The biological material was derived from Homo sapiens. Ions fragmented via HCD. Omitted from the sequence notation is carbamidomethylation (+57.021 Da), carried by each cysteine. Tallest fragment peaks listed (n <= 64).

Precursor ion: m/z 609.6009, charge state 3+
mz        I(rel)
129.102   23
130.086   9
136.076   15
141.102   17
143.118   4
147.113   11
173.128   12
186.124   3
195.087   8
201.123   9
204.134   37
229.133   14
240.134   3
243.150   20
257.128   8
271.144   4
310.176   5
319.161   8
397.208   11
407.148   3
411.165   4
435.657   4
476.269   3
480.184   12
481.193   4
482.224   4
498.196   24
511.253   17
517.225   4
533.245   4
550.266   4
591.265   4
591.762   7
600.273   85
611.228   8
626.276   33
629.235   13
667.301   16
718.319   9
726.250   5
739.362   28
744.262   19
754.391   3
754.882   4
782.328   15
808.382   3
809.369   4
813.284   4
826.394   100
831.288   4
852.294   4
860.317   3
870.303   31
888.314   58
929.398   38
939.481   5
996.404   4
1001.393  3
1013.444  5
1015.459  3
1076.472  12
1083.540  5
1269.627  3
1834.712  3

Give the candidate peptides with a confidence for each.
{"HGSESMDSGISLDNSYK": "99%"}

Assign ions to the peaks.
y1 at 147.113; y2 at 310.176; y3 at 397.208; y4 at 511.253; y5 at 626.276; y6 at 739.362; y7 at 826.394; y8 at 939.481; y10 at 1083.540; b2 at 195.087; b4 at 411.165; b5 at 498.196; b6 at 629.235; b7 at 744.262; b8 at 831.288; b9 at 888.314; b10 at 1001.393; y1-H2O at 129.102; y1-NH3 at 130.086; y7-H2O at 808.382; y7-NH3 at 809.369; y11-NH3++ at 591.265; b5-H2O at 480.184; b6-H2O at 611.228; b7-H2O at 726.250; b8-H2O at 813.284; b8-H2O++ at 407.148; b9-H2O at 870.303; b9-H2O++ at 435.657; a9 at 860.317; int IS-CO at 173.128; int IS at 201.123; imm Y at 136.076

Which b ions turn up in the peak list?
b2, b4, b5, b6, b7, b8, b9 and b10.

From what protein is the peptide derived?
Caspase-3 (CASP3, P42574), residues 22 to 38.

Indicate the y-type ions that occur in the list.
y1, y2, y3, y4, y5, y6, y7, y8 and y10.